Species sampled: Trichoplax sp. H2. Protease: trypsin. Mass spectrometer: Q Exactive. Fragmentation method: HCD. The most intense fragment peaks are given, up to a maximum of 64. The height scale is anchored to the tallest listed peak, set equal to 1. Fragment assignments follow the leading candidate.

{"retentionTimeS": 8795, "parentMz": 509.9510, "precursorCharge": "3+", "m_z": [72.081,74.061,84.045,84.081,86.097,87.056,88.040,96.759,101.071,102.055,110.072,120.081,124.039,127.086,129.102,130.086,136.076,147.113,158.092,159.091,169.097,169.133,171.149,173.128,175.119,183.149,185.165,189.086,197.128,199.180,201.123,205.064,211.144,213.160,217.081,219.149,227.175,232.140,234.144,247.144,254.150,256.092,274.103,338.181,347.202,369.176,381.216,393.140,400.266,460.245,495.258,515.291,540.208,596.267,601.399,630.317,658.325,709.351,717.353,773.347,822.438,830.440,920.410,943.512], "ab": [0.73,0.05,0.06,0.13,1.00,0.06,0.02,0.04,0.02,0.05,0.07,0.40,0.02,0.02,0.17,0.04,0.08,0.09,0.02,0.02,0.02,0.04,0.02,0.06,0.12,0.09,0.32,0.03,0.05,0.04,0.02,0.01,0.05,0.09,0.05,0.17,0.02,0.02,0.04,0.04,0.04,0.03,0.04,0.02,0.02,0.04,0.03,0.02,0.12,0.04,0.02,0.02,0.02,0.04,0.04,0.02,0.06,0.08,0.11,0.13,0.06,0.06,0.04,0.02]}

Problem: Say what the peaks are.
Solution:
ion	m/z
y(1)	175.119
y(3)	400.266
y(4)	515.291
y(5)	630.317
y(6)	717.353
y(7)	830.440
y(8)	943.512
b(2)	213.160
y(1)-NH3	158.092
a(2)	185.165
internal IS-CO	173.128
internal LI-CO	199.180
internal IS	201.123
internal LI	227.175
internal DGT-H2O	256.092
internal DGT	274.103
Imm-V	72.081
Imm-T	74.061
Imm-K-NH3	84.081
Imm-L/I	86.097
Imm-D	88.040

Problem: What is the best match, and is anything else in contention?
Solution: IVVDGTLISDDPKR
How sure: 0.99
Probable co-eluting peptide: VFDYNFSK/2 at m/z 510.24, with y(1) 147.113, y(2) 234.144, b(2) 247.144, y(3) 381.216, y(4) 495.258, y(6) 773.347, y(7) 920.410